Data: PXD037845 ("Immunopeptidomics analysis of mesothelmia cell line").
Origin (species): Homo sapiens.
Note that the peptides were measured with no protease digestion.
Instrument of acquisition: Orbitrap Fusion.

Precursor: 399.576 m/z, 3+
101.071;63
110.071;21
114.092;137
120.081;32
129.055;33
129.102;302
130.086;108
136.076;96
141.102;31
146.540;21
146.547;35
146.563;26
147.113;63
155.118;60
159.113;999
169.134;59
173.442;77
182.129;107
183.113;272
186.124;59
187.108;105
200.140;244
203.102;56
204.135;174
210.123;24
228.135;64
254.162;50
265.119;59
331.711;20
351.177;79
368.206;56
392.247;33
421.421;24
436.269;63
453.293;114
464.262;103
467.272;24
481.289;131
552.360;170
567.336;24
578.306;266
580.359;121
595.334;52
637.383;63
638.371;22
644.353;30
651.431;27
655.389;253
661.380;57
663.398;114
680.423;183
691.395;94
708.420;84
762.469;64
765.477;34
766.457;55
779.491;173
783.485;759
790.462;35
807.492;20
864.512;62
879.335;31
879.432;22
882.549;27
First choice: SVQVPRNLVGK
Reliability: 99%
Mods: none
Calculated monoisotopic mass: 1195.7037 Da
Intensity explained: 46%
Bonds covered: 5 of 10
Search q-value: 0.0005
Protein: RNA-binding protein FXR2 (FXR2, P51116)
Position in protein: 295-305
Species: Homo sapiens
Neutral mass: 1195.706 Da
Stretches of unproven order: S1-V2, P5-V9
Peak identities:
y1	147.113
y2	204.135
y7	783.485
y7^2	392.247
y8	882.549
b2	187.108
y1-H2O	129.102
y1-NH3	130.086
y2-H2O	186.124
y7-NH3	766.457
a2	159.113
internal PRN	368.206
internal VPRN	467.272
internal QVPR	481.289
internal PRNLV	580.359
internal PRNLVG	637.383
Q immonium	101.071